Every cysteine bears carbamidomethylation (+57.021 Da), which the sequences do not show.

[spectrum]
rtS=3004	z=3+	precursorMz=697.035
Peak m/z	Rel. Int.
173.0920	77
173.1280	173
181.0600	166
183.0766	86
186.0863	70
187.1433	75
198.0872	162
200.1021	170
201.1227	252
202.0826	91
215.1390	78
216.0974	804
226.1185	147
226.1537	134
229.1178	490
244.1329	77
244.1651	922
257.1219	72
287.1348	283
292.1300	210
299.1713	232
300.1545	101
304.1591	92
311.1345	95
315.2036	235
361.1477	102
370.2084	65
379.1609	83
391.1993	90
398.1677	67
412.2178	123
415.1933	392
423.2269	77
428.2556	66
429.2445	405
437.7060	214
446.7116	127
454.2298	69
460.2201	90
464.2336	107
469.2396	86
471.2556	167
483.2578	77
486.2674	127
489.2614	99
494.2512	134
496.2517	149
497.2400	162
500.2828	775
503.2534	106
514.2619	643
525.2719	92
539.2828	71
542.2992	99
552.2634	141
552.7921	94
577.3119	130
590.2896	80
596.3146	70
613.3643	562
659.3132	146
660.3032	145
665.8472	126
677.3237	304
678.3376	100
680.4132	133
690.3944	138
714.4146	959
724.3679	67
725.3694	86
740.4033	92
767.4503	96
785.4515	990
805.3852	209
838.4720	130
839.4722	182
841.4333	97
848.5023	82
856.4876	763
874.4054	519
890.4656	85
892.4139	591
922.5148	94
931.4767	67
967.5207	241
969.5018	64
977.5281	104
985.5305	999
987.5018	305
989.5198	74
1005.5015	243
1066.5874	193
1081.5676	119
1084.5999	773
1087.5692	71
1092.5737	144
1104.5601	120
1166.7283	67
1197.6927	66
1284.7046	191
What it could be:
- SQAQVYQSIVEAATLANAPK [firm, 99%]
Modifications: none
Molecular formula: C91H149N25O31
Monoisotopic mass: 2088.0851 Da
Explained intensity: 75%
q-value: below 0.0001
From protein: General negative regulator of transcription subunit 1 (CDC39, P25655)
Residues: 733-752
Fragment matches: internal AT = 173.09 | internal SI-28 = 173.13 | internal AN = 186.09 | internal TL-28 = 187.14 | b2-18 = 198.09 | internal QA = 200.10 | internal SI = 201.12 | internal TL = 215.14 | b2 = 216.10 | y2-18 = 226.15 | internal VE = 229.12 | y2 = 244.17 | internal ANA = 257.12 | b3 = 287.13 | internal YQ = 292.13 | internal AQV = 299.17 | internal VEA = 300.15 | y3 = 315.20 | internal YQS-18 = 361.15 | internal LANA = 370.21 | internal YQS = 379.16 | internal QVY = 391.20 | b4-17 = 398.17 | y4-17 = 412.22 | b4 = 415.19 | y4 = 429.24 | y5-17 = 483.26 | a5 = 486.27 | b5-18 = 496.25 | b5-17 = 497.24 | y5 = 500.28 | b5 = 514.26 | y6 = 613.36 | b6-18 = 659.31 | b6-17 = 660.30 | b6 = 677.32 | y7 = 714.41 | y8 = 785.45 | b7 = 805.39 | y9-18 = 838.47 | y9 = 856.49 | b8-18 = 874.41 | b8 = 892.41 | y10-18 = 967.52 | y10 = 985.53 | b9 = 1005.50 | y11-18 = 1066.59 | y11 = 1084.60 | b10 = 1104.56 | y12 = 1197.69 | y13 = 1284.70

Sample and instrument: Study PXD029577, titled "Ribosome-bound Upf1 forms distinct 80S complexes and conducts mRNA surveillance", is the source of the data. organism=Saccharomyces cerevisiae. The sample: method: Orbitrap Fusion Lumos, C-terminal FLAG tag dataset. The protease here was trypsin.